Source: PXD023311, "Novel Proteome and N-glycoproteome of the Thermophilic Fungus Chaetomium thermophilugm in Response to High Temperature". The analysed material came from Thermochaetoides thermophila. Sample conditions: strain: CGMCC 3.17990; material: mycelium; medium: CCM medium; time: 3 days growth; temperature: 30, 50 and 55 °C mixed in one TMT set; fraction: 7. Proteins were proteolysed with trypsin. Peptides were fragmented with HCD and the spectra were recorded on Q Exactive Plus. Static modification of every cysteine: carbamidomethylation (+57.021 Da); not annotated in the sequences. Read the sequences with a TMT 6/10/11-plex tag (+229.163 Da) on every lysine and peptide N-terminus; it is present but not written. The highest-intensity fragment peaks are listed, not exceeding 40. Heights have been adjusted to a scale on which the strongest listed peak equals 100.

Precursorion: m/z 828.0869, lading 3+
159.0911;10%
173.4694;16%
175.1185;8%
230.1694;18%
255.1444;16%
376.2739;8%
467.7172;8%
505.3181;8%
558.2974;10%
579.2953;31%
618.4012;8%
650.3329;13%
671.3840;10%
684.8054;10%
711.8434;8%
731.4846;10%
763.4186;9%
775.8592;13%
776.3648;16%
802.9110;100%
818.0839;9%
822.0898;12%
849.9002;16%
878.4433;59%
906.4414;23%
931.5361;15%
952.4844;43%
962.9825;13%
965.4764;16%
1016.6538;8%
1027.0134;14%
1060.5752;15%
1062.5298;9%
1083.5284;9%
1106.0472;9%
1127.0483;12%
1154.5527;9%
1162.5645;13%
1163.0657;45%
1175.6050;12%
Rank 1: SFDALDSWRDEFLIQASPR, 99%
Calculated mass: 2481.2491 Da
Mass error: -4.1 ppm
Matched intensity: 75%
Bonds covered: 16 of 18
Residues the ladder does not order: F2-D3, W8-R9
Fragment matches: 802.9110 y13++, 878.4433 b6, 952.4844 y16++, 579.2953 b3, 906.4414 b13++, 230.1694 whole tag, 849.9002 b12++, 255.1444 y2-NH3, 776.3648 b11++, 965.4764 b7, 931.5361 y8, 1060.5752 y9, 1027.0134 b15++, 962.9825 b14++, 650.3329 b4, 822.0898 p-H2O+++, 1175.6050 y10, 159.0911 imm(W), 558.2974 y5, 671.3840 y6, 1062.5298 b16++, 1106.0472 b17++, 763.4186 b5, 1083.5284 y18++, 175.1185 y1, 711.8434 b10++